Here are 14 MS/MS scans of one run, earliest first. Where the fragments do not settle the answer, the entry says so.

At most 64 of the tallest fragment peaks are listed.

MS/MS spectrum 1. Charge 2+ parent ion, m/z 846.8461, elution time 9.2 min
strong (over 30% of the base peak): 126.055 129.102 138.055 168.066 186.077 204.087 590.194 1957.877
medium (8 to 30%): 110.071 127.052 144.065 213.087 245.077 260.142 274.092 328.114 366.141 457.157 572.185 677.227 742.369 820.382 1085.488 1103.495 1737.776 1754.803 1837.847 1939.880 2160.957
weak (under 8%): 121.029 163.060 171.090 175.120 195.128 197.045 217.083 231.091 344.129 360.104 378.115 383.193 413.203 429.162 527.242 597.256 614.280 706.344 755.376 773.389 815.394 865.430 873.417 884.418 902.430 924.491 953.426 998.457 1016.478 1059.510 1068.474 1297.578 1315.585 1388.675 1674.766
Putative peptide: ETMKPSVENSPDDED (0.90)
Modified residues: none
Cleavages seen: 5 of 14
Precursor neutral mass: 1691.678 Da
Fragment ions: 213.087 b2-H2O, 245.077 y2-H2O, 328.114 internal PDD, 344.129 b3-H2O, 360.104 y3-H2O, 378.115 y3, 413.203 internal PSVE, 457.157 internal PDDE, 572.185 y5-H2O, 590.194 y5, 614.280 internal PSVENS, 677.227 y6, 755.376 b7-H2O, 773.389 b7, 884.418 b8-H2O, 902.430 b8, 998.457 b9-H2O, 1016.478 b9, 1085.488 b10-H2O, 1103.495 b10, 1297.578 b12-H2O, 1315.585 b12

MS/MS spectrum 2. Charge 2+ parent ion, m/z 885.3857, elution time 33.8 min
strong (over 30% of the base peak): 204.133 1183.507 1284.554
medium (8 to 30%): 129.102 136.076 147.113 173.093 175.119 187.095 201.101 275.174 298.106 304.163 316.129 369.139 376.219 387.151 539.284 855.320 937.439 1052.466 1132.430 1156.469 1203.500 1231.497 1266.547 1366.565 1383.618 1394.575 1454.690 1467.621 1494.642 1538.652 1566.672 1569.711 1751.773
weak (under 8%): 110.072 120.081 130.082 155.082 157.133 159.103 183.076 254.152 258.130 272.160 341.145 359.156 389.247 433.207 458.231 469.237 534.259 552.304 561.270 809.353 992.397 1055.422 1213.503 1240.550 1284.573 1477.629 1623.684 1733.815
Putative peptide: EADAVTMDGGYVYTAGK with a sodium ion in place of a proton (+21.982 Da) (unlocalised) (0.90)
Precursor neutral mass: 1768.757 Da
Fragment ions: 129.102 y1-H2O, 136.076 Imm-Y, 147.113 y1, 173.093 a2, 183.076 b2-H2O, 204.133 y2, 254.152 internal AVT-H2O, 272.160 internal AVT, 275.174 y3, 298.106 b3-H2O, 359.156 a4, 369.139 b4-H2O, 376.219 y4, 387.151 b4, 458.231 y9^2+, 539.284 y5, 855.320 b8, 1052.466 y10, 1132.430 b11, 1183.507 y11, 1203.500 a12, 1213.503 b12-H2O, 1231.497 b12, 1266.547 y12-H2O, 1284.554 y12, 1366.565 a13, 1383.618 y13, 1394.575 b13, 1569.711 y15, 1623.684 b16

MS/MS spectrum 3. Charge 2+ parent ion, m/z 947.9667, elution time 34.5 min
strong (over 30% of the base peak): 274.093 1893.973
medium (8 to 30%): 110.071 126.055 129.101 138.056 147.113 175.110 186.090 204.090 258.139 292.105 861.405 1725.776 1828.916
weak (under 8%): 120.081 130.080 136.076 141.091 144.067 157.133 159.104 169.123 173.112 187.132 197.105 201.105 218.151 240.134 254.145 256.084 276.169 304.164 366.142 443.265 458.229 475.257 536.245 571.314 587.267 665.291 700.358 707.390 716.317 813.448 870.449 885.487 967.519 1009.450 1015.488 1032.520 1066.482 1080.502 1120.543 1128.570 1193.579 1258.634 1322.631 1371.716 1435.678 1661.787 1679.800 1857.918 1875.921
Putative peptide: KEAELELAM[+15.9949]PVEMEEK as its M+3 isotope (0.90)
Modified residues: oxidation on M9
Cleavages seen: 9 of 15
From protein: Sodium/potassium-transporting ATPase subunit beta-2 (EOD39_20877, A0A444UU74)
Precursor neutral mass: 1893.919 Da (M+3 peak)
Fragment ions: 147.113 y1, 240.134 b2-H2O, 458.229 b4, 536.245 y4, 571.314 b5, 665.291 y5, 700.358 b6, 813.448 b7, 861.405 y7, 967.519 b9-CH4SO, 1015.488 y9-CH4SO, 1128.570 b10

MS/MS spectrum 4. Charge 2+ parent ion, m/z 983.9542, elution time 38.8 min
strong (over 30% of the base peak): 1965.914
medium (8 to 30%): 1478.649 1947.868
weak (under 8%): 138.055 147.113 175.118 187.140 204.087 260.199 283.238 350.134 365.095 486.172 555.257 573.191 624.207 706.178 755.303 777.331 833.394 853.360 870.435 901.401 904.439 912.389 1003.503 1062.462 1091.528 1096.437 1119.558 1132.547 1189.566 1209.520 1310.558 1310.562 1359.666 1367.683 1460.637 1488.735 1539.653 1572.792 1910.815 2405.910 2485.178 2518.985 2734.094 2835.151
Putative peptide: SC[+45.9877]QLEGLGEVAGEEKAGDK as its M+1 isotope (0.90)
Modified residues: methylthio (MMTS) blocking on C2
Cleavages seen: 9 of 18
From protein: Riboflavin-binding protein (EOD39_6536, A0A444U9V3)
Precursor neutral mass: 1965.894 Da (M+1 peak)
Fragment ions: 147.113 y1, 365.095 b3, 777.331 b7, 833.394 y8, 901.401 b18-H2O^2+, 904.439 y9, 1003.503 y10, 1062.462 b10, 1132.547 y11, 1189.566 y12, 1359.666 y14, 1488.735 y15

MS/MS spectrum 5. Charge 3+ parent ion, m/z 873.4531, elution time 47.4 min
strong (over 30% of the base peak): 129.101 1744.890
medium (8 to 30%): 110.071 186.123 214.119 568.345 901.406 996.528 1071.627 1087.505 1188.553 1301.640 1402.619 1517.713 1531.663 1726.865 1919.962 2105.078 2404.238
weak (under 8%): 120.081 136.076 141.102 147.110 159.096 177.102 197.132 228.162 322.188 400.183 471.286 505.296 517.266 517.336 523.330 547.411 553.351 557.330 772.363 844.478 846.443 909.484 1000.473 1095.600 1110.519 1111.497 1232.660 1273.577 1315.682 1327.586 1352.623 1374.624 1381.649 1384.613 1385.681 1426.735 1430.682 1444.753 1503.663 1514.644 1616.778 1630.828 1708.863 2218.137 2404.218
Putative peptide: NVGELGKPNTLIC[+45.9877]HVSGFHPPNIK as its M+1 isotope (0.99)
Modified residues: methylthio (MMTS) blocking on C13
Cleavages seen: 12 of 23
Precursor neutral mass: 2617.337 Da (M+1 peak)
Fragment ions: 110.071 Imm-H, 120.081 Imm-F, 129.101 y1-H2O, 186.123 a2, 214.119 b2, 400.183 b4, 471.286 y4, 568.345 y5, 909.484 b9, 996.528 y9, 1095.600 y10, 1232.660 y11, 1381.649 y12, 1385.681 b13, 1708.863 b16, 1919.962 y17, 2105.078 y19, 2218.137 y20, 2404.218 y22

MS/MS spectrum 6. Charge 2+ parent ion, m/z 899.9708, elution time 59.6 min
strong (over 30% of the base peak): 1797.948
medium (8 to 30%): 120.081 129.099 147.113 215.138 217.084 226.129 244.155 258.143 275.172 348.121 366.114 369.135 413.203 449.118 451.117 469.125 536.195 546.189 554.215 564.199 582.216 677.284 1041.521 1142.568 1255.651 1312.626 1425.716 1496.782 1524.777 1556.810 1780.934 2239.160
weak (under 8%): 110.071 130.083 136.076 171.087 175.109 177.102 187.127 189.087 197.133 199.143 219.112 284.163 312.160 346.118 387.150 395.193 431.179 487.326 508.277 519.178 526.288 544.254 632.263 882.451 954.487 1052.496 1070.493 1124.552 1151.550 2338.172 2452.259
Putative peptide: ELSTLLTSTTQDLVQK with a sodium ion in place of a proton (+21.982 Da) (unlocalised) (0.90)
From protein: Type-4 ice-structuring protein LS-12 (EOD39_21253, A0A444UT93)
Precursor neutral mass: 1797.927 Da
Fragment ions: 147.113 y1, 215.138 a2, 258.143 y2-NH3, 275.172 y2, 413.203 b4-H2O, 487.326 y4, 526.288 b5-H2O, 954.487 y8, 1041.521 y9, 1124.552 y10-H2O, 1142.568 y10, 1255.651 y11, 1312.626 b12, 1425.716 b13, 1496.782 a14, 1524.777 b14, 1556.810 y14

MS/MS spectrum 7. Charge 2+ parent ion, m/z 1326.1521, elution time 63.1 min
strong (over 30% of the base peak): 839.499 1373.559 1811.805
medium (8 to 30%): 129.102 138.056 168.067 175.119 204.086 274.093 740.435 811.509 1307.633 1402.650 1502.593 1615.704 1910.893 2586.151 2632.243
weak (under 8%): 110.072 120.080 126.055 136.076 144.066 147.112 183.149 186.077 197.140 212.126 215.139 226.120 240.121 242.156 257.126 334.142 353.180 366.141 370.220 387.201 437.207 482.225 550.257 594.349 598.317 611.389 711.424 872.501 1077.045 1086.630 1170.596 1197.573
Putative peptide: KLQQLEVPVLEPQAC[+45.9877]SQYYPDR as its M+1 isotope (0.90)
Modified residues: methylthio (MMTS) blocking on C15
Cleavages seen: 9 of 21
From protein: Ovochymase-2 (EOD39_0509, A0A444U0Y8)
Precursor neutral mass: 2650.290 Da (M+1 peak)
Fragment ions: 136.076 Imm-Y, 175.119 y1, 226.120 internal PQ, 257.126 internal QQ, 387.201 y3, 550.257 y4, 611.389 b5, 740.435 b6, 811.509 a7, 839.499 b7, 1373.559 y11, 1502.593 y12, 1615.704 y13, 1811.805 y15, 1910.893 y16

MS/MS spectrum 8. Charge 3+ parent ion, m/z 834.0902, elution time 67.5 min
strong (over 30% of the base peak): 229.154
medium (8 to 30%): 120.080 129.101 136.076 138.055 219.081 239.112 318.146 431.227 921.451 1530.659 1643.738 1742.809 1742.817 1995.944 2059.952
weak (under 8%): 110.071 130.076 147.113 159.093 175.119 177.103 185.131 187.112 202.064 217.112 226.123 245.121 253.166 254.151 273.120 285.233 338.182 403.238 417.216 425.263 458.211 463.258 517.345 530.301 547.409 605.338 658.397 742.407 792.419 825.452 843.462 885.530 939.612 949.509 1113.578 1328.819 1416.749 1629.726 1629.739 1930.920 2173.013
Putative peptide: AM[+15.9949]VLVGFSQNLHHSTYEELVPL (0.90)
Modified residues: oxidation on M2
Cleavages seen: 8 of 21
From protein: Serum albumin 2-like (alb2, A0AAD8GI69)
Precursor neutral mass: 2499.249 Da
Fragment ions: 110.071 Imm-H, 120.080 Imm-F, 136.076 Imm-Y, 219.081 b2, 229.154 y2, 254.151 b3-CH4SO, 318.146 b3, 403.238 a4, 431.227 b4, 530.301 b5, 1930.920 b17, 1995.944 b18-CH4SO, 2059.952 b18, 2173.013 b19

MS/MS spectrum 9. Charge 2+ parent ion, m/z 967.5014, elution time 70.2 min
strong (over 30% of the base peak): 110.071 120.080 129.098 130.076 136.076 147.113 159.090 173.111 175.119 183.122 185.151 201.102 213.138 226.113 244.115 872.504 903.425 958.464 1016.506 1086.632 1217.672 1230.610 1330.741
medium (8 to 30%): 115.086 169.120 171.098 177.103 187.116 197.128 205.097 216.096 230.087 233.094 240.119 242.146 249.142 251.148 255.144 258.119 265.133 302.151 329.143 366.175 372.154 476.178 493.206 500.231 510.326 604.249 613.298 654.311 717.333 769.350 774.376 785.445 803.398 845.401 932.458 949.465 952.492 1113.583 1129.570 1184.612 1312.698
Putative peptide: MTNEQLMTISAGFHLLK (0.80)
Precursor neutral mass: 1932.988 Da
Fragment ions: 110.071 Imm-H, 120.080 Imm-F, 147.113 y1, 205.097 a2, 216.096 internal SAG, 233.094 b2, 372.154 internal NEQ, 476.178 b4, 604.249 b5, 717.333 b6, 872.504 y8, 1086.632 y10, 1217.672 y11, 1330.741 y12

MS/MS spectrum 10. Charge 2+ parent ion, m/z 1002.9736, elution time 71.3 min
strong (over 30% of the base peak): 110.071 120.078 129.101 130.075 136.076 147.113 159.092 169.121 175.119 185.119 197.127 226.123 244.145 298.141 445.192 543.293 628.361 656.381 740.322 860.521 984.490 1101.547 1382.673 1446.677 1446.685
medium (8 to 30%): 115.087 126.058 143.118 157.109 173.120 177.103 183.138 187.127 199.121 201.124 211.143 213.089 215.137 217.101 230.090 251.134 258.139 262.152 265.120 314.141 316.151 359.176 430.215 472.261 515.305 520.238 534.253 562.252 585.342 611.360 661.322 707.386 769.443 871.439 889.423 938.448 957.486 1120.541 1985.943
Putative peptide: DSLELPM[+15.9949]TPEELLEESR as its M+1 isotope (0.85)
Modified residues: oxidation on M7
Cleavages seen: 7 of 16
From protein: Pseudouridine-5'-phosphatase (PUDP, A0AAD8LMZ8)
Precursor neutral mass: 2003.933 Da (M+1 peak)
Fragment ions: 157.109 y1-H2O, 175.119 y1, 244.145 y2-H2O, 262.152 y2, 298.141 b3-H2O, 316.151 b3, 445.192 b4, 520.238 y4, 1101.547 y9, 1446.677 y12

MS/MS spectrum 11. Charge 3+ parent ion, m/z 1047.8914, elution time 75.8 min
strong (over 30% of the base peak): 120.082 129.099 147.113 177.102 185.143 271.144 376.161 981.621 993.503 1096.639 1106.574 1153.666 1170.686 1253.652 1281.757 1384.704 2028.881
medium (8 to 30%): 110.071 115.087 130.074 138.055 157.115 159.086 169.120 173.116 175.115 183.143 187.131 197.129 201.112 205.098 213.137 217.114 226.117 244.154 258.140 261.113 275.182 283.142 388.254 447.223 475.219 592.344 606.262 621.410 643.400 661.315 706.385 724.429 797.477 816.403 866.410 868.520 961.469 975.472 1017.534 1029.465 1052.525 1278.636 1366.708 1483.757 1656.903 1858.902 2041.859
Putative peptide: IVVDRITALDGKPYDVMFIGTENGFLQK as its M+2 isotope (0.99)
Modified residues: none
Cleavages seen: 15 of 27
Precursor neutral mass: 3140.652 Da (M+2 peak)
Fragment ions: 120.082 Imm-F, 147.113 y1, 177.102 internal GF-CO, 205.098 internal GF, 388.254 y3, 475.219 internal PYDV, 592.344 y5, 606.262 internal PYDVM, 706.385 y6, 797.477 b7, 868.520 b8, 975.472 y9-H2O, 981.621 b9, 993.503 y9, 1017.534 b18^2+, 1096.639 b10, 1106.574 y10, 1153.666 b11, 1253.652 y11, 1281.757 b12, 1366.708 y12-H2O, 1384.704 y12, 1483.757 y13, 1656.903 b15, 1858.902 y16

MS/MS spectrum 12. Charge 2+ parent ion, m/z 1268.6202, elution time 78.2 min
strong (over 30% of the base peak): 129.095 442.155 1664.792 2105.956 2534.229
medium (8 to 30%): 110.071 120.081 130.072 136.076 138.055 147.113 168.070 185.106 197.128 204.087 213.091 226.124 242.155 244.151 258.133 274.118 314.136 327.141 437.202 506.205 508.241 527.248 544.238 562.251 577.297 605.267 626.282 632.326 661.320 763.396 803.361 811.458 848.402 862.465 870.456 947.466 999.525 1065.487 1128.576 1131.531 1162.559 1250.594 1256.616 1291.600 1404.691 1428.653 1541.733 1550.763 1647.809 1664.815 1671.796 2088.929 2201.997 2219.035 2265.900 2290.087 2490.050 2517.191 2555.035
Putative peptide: SWYSVLQEHIESQVTDDQLEK as its M+2 isotope (0.70); SWYSVLQ[+0.9840]EHIESQVTDDQLEK as its M+1 isotope (0.20)
Either deamidation, or the instrument picked a heavier isotope.
From protein: Asparagine synthetase [glutamine-hydrolyzing] (AOXY_G5609, A0AAD8GEZ4)
Precursor neutral mass: 2535.226 Da (M+2 peak)
Fragment ions (best match): 110.071 Imm-H, 136.076 Imm-Y, 147.113 y1, 274.118 b2, 506.205 b4-H2O, 605.267 b5-H2O, 632.326 y5, 848.402 y7, 947.466 y8, 1162.559 y10, 1291.600 y11, 1404.691 y12, 1541.733 y13

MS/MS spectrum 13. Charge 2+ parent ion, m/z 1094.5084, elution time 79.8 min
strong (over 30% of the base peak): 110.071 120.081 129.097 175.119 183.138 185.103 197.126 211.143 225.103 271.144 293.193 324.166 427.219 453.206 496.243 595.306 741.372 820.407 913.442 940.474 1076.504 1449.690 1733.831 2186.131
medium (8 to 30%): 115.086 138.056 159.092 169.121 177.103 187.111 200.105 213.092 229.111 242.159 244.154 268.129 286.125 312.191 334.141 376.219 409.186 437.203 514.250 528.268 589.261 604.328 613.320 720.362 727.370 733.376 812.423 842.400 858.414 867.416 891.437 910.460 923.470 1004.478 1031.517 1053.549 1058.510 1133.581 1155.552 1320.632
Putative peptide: EELDLFQSAIC[+45.9877]ASEEVTQK as its M+2 isotope (0.70)
Precursor neutral mass: 2187.002 Da (M+2 peak)
Fragment ions: 120.081 Imm-F, 376.219 y3, 604.328 y5, 733.376 y6, 820.407 y7, 891.437 y8

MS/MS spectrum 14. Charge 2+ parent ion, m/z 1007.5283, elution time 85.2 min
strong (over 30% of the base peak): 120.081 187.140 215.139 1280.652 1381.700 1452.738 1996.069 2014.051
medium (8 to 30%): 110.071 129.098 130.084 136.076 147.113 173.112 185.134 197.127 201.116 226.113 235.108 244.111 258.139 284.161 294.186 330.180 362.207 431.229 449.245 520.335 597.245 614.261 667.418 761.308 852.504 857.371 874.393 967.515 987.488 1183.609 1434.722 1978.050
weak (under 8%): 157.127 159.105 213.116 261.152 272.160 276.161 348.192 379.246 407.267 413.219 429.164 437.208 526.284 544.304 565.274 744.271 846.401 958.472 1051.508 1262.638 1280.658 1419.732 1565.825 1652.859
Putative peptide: TLFSLATPSEDNAFLLFK (0.99)
Modified residues: none
Cleavages seen: 13 of 17
Precursor neutral mass: 2013.042 Da
Fragment ions: 120.081 Imm-F, 130.084 y1-NH3, 147.113 y1, 197.127 b2-H2O, 215.139 b2, 235.108 internal FS, 272.160 internal SLA, 294.186 y2, 330.180 internal LFS-H2O, 348.192 internal LFS, 362.207 b3, 407.267 y3, 429.164 internal PSED, 431.229 b4-H2O, 449.245 b4, 544.304 b5-H2O, 667.418 y5, 852.504 y7, 967.515 y8, 1183.609 y10, 1262.638 y11-H2O, 1280.652 y11, 1381.700 y12, 1434.722 y13-H2O, 1452.738 y13, 1565.825 y14, 1652.859 y15, 2014.051 precursor

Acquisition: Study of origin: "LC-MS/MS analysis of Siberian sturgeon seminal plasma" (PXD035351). The sample under study is from Acipenser baerii. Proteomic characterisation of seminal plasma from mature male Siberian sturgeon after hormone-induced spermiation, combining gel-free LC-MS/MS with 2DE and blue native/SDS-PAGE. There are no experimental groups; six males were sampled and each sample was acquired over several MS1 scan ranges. Sample details: material: seminal plasma; treatment: LH-RH injection. enzyme=trypsin. Measurements were performed with Orbitrap Exploris 480 as the instrument.